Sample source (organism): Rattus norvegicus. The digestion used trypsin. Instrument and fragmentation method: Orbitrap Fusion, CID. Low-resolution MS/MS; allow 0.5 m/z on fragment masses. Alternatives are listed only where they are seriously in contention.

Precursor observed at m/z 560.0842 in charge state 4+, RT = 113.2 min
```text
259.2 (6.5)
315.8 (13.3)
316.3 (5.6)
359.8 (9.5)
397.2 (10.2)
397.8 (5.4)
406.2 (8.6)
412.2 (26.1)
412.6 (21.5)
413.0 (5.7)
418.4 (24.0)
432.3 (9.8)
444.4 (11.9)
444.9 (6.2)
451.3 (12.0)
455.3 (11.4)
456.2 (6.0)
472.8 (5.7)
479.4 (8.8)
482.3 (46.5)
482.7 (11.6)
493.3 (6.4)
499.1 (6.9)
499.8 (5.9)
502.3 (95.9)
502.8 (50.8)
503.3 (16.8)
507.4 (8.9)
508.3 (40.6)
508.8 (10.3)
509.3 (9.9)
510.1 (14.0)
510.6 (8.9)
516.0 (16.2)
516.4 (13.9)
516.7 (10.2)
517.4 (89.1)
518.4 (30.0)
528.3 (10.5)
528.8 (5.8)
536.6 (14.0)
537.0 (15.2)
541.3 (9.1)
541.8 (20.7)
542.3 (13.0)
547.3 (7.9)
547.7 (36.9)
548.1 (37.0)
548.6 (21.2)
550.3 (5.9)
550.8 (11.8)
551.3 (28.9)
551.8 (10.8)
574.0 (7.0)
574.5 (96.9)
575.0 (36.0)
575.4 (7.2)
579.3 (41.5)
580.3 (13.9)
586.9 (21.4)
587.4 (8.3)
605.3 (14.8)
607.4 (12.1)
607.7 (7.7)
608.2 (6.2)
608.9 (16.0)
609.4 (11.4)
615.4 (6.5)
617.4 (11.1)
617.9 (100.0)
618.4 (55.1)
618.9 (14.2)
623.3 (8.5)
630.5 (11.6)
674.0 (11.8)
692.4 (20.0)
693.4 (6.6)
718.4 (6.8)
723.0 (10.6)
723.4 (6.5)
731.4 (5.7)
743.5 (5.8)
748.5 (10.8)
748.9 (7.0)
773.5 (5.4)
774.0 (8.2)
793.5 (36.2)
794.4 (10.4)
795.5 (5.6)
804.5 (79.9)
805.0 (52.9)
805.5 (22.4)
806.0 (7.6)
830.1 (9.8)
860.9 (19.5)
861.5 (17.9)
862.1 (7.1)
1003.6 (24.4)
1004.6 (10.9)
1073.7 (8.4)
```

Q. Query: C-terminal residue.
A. Arginine, written R.

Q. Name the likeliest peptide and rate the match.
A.
1. [iTRAQ8plex]-LVNNGK[iTRAQ8plex]PITIFQER | confident, 99%

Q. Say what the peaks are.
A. 397.2: y(6) 2+, 418.4: b(1), 432.3: y(3), 502.3: y(8) 2+, 517.4: b(2), 518.4: b(2) M+1, 574.5: y(12) 3+, 579.3: y(4), 580.3: y(4) M+1, 617.9: b(6) 2+, 692.4: y(5), 693.4: y(5) M+1, 718.4: y(9) 2+, 723.0: b(8) 2+, 774.0: b(9) 2+, 793.5: y(6), 794.4: y(6) M+1, 804.5: y(11) 2+, 830.1: b(10) 2+, 860.9: y(12) 2+, 1003.6: y(8), 1004.6: y(8) M+1

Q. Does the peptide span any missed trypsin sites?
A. Zero.

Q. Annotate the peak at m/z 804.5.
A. The ion y(11) 2+ gives the peak at m/z 804.5; it corresponds to the last 11 residues (NGKPITIFQER), charge 2+.

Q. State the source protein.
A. Glyceraldehyde-3-phosphate dehydrogenase (Mir100hgl, M0R660), residues 94 to 107.

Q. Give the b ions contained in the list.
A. b1, b2, b6, b8, b9 and b10.